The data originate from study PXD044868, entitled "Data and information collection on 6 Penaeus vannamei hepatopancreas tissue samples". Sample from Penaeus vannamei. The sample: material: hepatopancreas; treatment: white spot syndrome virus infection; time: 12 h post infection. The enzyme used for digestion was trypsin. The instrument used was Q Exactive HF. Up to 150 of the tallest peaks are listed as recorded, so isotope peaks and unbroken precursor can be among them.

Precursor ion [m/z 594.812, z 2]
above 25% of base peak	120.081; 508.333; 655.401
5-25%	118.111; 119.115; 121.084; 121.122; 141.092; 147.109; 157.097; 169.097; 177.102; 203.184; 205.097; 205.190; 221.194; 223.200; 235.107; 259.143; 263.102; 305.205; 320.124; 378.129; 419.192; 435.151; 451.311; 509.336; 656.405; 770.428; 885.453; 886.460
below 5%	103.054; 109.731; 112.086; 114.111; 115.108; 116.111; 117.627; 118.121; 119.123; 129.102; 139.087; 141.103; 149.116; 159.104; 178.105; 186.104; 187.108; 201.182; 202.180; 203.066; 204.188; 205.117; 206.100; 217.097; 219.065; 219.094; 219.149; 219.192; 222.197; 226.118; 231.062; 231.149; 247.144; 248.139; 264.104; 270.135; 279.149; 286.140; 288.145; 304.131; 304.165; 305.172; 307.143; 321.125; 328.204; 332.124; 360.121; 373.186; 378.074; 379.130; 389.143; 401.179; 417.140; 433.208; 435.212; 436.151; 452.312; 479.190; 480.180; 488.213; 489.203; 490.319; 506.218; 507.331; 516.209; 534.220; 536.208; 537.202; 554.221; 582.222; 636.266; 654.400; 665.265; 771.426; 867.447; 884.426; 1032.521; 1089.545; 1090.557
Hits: {"VGFDDFGK(+304.21)": "99%"}
Molecular formula: C48[13C]7H81N12[15N]O16; Calculated monoisotopic mass: 1187.6129 Da; Matched intensity: 57%; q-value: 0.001; Protein's organism: Penaeus vannamei
Labelled peaks: reporter ion = 114.111; reporter ion = 115.108; reporter ion = 116.111; reporter ion = 118.111; reporter ion = 118.121; reporter ion = 119.115; reporter ion = 121.122; a2 = 129.102; b2-H2O = 139.087; b2 = 157.097; internal-GF-CO = 177.102; internal-GF-CO isotope = 178.105; internal-GF = 205.097; internal-GF isotope = 206.100; internal-FD-CO = 235.107; internal-FD = 263.102; internal-FD isotope = 264.104; b3 = 304.165; internal-GFD = 320.124; internal-GFD isotope = 321.125; internal-FDD = 378.129; internal-FDD isotope = 379.130; b4-H2O = 401.179; b4 = 419.192; y1 = 451.311; y1 isotope = 452.312; a5 = 506.218; y2 = 508.333; y2 isotope = 509.336; b5-H2O = 516.209; b5 = 534.220; y3 = 655.401; y3 isotope = 656.405; y4 = 770.428; y4 isotope = 771.426; y5-H2O = 867.447; y5 = 885.453; y5 isotope = 886.460; y6 = 1032.521; y7 = 1089.545; y7 isotope = 1090.557